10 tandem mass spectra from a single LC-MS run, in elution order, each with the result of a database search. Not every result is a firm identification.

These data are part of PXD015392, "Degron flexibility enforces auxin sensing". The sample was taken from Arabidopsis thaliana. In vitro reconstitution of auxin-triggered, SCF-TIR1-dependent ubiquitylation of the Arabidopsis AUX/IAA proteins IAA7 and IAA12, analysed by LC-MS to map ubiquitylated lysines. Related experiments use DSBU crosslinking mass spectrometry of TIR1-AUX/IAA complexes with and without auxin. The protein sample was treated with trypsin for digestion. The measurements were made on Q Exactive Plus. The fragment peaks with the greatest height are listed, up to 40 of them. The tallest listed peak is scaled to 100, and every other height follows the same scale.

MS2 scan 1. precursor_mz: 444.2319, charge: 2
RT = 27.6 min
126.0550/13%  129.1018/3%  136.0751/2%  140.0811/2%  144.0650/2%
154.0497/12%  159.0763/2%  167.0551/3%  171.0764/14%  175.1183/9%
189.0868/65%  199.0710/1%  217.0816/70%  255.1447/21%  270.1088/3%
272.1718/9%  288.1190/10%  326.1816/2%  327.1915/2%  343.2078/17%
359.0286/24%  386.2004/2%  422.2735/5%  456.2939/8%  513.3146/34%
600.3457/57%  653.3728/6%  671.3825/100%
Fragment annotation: y1 +R (175.1183), y2 +P (272.1718), y3 +A (343.2078), y4 +L (456.2939), y5 +G (513.3146), y6 +S (600.3457), y7 +A (671.3825), b2 +SE (217.0816), b3 +A (288.1190), y2-NH3 (255.1447), y3-NH3 (326.1816), y7-H2O (653.3728), y7-H2O 2+ (327.1915), b2-H2O (199.0710), b3-H2O (270.1088), a2 (189.0868), internal AS (159.0763)
Rank 1: SEASGLAPR
Est. probability: 99%
Not ruled out: none in contention
Modified residues: none
Precursor error: -1.8 ppm
Matched intensity: 84%

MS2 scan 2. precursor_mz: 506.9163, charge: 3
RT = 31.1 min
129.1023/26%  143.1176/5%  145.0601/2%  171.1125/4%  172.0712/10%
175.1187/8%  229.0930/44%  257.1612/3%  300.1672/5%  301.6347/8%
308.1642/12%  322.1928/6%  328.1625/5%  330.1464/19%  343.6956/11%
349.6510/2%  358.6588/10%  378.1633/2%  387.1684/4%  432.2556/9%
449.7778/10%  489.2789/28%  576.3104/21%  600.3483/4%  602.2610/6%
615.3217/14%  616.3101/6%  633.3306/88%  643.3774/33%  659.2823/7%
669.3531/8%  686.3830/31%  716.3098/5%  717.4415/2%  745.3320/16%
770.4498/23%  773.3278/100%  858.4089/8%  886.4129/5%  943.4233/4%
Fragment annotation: none made
Rank 1: no reliable match

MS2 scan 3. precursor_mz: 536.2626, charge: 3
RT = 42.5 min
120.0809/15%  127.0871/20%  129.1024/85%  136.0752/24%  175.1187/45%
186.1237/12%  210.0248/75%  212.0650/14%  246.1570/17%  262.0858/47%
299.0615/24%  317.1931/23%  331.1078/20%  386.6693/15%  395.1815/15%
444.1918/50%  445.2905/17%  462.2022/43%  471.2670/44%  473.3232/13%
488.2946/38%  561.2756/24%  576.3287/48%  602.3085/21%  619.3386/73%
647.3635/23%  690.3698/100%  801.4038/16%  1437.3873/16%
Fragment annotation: y1 +R (175.1187), y2 +A (246.1570), y3 +A (317.1931), y4 +K(carb) (488.2946), y5 +M (619.3386), y6 +A (690.3698), b2 +M(ox)N (262.0858), b4 +SL (462.2022), b5 +V (561.2756), y4-NH3 (471.2670), y5-NH3 (602.3085), y7-NH3 (801.4038), b3-H2O (331.1078), b4-H2O (444.1918)
Rank 1: M(ox)NSLVNNQAMK(carb)AAR
Est. probability: 90%
Not ruled out: none in contention
Modified residues: oxidation on M1 and carbamylation on K11
Precursor error: -3.5 ppm
Matched intensity: 58%

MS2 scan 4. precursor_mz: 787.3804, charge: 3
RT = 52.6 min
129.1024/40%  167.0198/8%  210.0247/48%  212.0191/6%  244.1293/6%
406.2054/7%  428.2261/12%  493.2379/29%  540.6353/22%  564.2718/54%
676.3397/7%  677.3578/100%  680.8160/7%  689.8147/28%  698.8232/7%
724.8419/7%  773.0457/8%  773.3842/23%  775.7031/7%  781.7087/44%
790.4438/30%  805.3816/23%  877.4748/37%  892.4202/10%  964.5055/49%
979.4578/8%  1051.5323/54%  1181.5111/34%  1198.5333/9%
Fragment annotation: y4 (406.2054), y5 +S (493.2379), y6 +A (564.2718), y7 +L (677.3578), y8 +I (790.4438), y9 +S (877.4748), y10 +S (964.5055), y11 +S (1051.5323), b3 +(carb)-RID (428.2261), b5 +FT (676.3397), b6 +E (805.3816), b7 +S (892.4202), b8 +S (979.4578), b10 +SD (1181.5111), b12 2+ +KS (698.8232), b12-H2O 2+ (689.8147), p-NH3 3+ (781.7087), internal DK (244.1293)
Rank 1: (carb)-RIDFTESSSDKSSSILASGSSR
Est. probability: 85%
Not ruled out: none in contention
Modified residues: carbamylation on the N-terminus
Precursor error: -2.5 ppm
Matched intensity: 74%

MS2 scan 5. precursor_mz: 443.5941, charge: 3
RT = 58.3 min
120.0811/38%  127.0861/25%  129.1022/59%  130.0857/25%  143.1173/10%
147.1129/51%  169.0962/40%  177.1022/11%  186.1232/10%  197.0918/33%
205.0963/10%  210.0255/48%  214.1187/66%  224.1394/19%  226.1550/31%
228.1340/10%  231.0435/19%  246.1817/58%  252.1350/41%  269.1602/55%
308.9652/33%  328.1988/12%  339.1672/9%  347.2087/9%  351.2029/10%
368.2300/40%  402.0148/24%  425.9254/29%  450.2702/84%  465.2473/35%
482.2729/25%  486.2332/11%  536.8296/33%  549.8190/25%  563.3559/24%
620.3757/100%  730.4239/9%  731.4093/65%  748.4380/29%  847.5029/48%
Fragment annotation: y1 +K (147.1129), y2 +V (246.1817), y4 +GF (450.2702), y5 +L (563.3559), y6 +G (620.3757), y7 +Q (748.4380), y8 +V (847.5029), b2 +VN (214.1187), b4 +PK(carb) (482.2729), y1-H2O (129.1022), y1-NH3 (130.0857), y7-NH3 (731.4093), y10-NH3 2+ (549.8190), b2-NH3 (197.0918), b4-NH3 (465.2473), a2 (186.1232), internal GF-CO (177.1022), internal GF (205.0963), internal VQ (228.1340), internal PK(carb) (269.1602), internal PK(carb)V (368.2300), immonium F (120.0811)
Rank 1: VNPK(carb)VQGLGFVK
Est. probability: 60%
Not ruled out: (carb)-VNPKVQGLGFVK 30%
The fragments leave the site open.

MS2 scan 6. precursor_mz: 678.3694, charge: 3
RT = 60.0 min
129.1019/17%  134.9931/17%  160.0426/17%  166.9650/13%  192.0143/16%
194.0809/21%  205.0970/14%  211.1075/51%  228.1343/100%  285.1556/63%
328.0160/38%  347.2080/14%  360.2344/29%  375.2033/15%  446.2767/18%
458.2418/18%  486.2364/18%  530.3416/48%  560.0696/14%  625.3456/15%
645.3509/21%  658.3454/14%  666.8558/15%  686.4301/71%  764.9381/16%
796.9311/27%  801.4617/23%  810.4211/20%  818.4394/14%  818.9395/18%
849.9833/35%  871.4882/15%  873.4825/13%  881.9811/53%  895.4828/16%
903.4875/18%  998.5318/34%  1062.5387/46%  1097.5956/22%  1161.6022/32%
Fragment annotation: y3 +GRK (360.2344), y5 +GI (530.3416), y7 +GV (686.4301), y8 +D (801.4617), y10 +NM(ox) (1062.5387), y11 +V (1161.6022), y12 2+ +K(carb) (666.8558), y15 2+ +GFV (818.4394), y17 2+ +GL (903.4875), y18 3+ +Q (645.3509), b2 +VQ (228.1343), b3 +G (285.1556), y1-H2O (129.1019), y10-CH4SO (998.5318), y12-NH3 2+ (658.3454), y17-CH4SO 2+ (871.4882), b2-NH3 (211.1075), internal GF (205.0970), internal GLGF (375.2033), y15 2+ iso1 (818.9395)
Rank 1: VQGLGFVK(carb)VNM(ox)DGVGIGRK
Est. probability: 85%
Not ruled out: none in contention
Modified residues: carbamylation on K8 and oxidation on M11
Precursor error: -1.2 ppm
Matched intensity: 61%

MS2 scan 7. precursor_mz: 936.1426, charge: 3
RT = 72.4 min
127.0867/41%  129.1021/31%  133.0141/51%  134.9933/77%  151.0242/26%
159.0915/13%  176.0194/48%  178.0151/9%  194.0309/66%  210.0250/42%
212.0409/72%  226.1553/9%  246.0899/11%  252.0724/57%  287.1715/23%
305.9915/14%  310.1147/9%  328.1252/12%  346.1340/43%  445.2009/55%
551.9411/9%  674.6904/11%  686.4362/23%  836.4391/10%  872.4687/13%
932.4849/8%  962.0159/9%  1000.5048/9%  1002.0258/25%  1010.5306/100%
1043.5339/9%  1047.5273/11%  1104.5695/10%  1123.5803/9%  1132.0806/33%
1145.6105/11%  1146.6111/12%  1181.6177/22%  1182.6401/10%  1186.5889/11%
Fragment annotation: y17 2+ (962.0159), y18 2+ +P (1010.5306), y20 2+ +GW (1132.0806), y21 2+ +V (1181.6177), b3 +(carb)-SSQ (346.1340), b4 +V (445.2009), b18 2+ (1002.0258), y1-H2O (129.1021), y20-NH3 2+ (1123.5803), b3-H2O (328.1252), b15-NH3 2+ (836.4391), immonium W (159.0915)
Rank 1: (carb)-SSQVVGWPPIGLHRMNSLVNNQAMK
Est. probability: 35%
Not ruled out: none in contention

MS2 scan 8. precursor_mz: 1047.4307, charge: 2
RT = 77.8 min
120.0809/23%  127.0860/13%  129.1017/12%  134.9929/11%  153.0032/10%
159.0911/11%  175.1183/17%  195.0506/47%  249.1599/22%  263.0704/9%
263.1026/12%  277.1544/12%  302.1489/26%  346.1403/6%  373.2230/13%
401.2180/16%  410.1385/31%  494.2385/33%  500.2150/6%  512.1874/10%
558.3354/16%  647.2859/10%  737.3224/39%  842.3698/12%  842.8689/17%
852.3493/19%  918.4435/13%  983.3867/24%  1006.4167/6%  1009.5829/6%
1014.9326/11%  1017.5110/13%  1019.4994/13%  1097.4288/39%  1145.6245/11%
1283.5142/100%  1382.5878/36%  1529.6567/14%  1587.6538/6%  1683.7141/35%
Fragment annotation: y1 +R (175.1183), y4 +STM (494.2385), y6 +QD (737.3224), y7 +D (852.3493), y8 +M (983.3867), y9 +N (1097.4288), y10 +W (1283.5142), y11 +V (1382.5878), y12 +F (1529.6567), y14 +PG (1683.7141), y14 2+ (842.3698), b2 +FD (263.1026), b3 +M(ox) (410.1385), b3-CH4SO (346.1403), b5-CH4SO (500.2150), b6-CH4SO (647.2859), p-CH4SO 2+ (1014.9326), internal DM(ox) (263.0704), internal PGF (302.1489), internal PGFV (401.2180), immonium F (120.0809), immonium W (159.0911), y14 2+ iso1 (842.8689)
Rank 1: FDM(ox)PGFVWNMDQDSTMR picked at isotope +1
Est. probability: 99%
Not ruled out: none in contention
Modified residues: oxidation on M3
Matched intensity: 70%

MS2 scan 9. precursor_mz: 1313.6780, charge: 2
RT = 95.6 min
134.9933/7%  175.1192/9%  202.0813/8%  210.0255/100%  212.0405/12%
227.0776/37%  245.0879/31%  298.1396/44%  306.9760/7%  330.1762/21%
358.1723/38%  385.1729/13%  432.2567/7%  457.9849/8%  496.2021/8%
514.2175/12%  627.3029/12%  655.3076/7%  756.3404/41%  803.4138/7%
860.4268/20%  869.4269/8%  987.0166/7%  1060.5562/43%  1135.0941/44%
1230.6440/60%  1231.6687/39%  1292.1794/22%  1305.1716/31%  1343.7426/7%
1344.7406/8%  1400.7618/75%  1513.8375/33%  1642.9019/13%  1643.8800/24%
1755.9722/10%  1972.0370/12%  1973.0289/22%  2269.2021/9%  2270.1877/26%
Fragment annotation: y1 +R (175.1192), y3 +KE (432.2567), y7 (803.4138), y8 +G (860.4268), y10 +SL (1060.5562), y12 +GL (1230.6440), y13 +L (1343.7426), y14 +G (1400.7618), y15 +L (1513.8375), y16 +E (1642.9019), y17 +L (1755.9722), y19 +SE (1972.0370), y22 +PAE (2269.2021), y22 2+ (1135.0941), b2 +(carb)-SN (245.0879), b3 +L (358.1723), b6 +PAE (655.3076), b2-H2O (227.0776), a3 (330.1762), p-NH3 2+ (1305.1716), internal PAE (298.1396), internal PAES (385.1729), internal PAESE (514.2175), internal PAESEL (627.3029), y13 iso1 (1344.7406), y19 iso1 (1973.0289)
Rank 1: (carb)-SNLPAESELELGLGLSLGGGAWKER
Est. probability: 85%
Not ruled out: none in contention
Modified residues: carbamylation on the N-terminus
Precursor error: +0.6 ppm
Matched intensity: 66%

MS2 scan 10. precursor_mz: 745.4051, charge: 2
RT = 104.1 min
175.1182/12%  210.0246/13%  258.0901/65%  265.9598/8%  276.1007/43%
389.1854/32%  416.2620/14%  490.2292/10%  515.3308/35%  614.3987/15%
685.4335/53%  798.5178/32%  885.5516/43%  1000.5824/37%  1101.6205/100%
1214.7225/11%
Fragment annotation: y1 +R (175.1182), y3 +LQ (416.2620), y4 +V (515.3308), y5 +V (614.3987), y6 +A (685.4335), y7 +L (798.5178), y8 +S (885.5516), y9 +D (1000.5824), y10 +T (1101.6205), y11 +I (1214.7225), b2 +(carb)-TM (276.1007), b3 +I (389.1854), b4 +T (490.2292), b2-H2O (258.0901)
Rank 1: (carb)-TMITDSLAVVLQR
Est. probability: 90%
Not ruled out: none in contention
Modified residues: carbamylation on the N-terminus
Precursor error: -0.9 ppm
Matched intensity: 96%